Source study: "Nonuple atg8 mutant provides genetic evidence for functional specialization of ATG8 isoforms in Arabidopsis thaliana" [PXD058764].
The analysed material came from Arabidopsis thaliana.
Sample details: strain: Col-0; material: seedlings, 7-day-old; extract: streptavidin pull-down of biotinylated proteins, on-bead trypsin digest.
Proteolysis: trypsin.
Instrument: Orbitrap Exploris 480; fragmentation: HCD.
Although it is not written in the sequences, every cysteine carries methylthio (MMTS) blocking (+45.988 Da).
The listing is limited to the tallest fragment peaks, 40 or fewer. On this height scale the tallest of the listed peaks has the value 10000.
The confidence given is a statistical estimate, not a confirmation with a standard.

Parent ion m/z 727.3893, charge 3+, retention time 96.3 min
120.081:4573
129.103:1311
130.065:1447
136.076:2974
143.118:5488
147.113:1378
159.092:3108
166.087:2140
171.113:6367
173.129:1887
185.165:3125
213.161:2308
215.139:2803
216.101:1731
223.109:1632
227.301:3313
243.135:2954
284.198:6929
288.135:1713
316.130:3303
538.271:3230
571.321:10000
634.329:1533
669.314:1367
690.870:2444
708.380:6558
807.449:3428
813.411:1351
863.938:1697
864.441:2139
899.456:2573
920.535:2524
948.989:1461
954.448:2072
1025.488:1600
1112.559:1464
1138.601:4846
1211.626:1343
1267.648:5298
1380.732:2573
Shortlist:
  AVIVATNMLESMIVHPTPTR - confident
Modifications: none | Theoretical neutral mass: 2179.1493 Da | Cleavages seen: 12 of 19 | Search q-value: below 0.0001
Fragment ions:
mz,ion
571.32,y5
284.20,b3
708.38,y6
171.11,b2
143.12,a2
1267.65,y11
1138.60,y10
807.45,y7
185.17,internal VI-CO
243.14,internal LE
215.14,internal LE-CO
899.46,y16 2+
1380.73,y12
920.54,y8
690.87,y12 2+
213.16,internal VI
864.44,y15 2+ M+1
863.94,y15 2+
634.33,y11 2+
1112.56,b11-NH3
948.99,y17 2+
813.41,y14 2+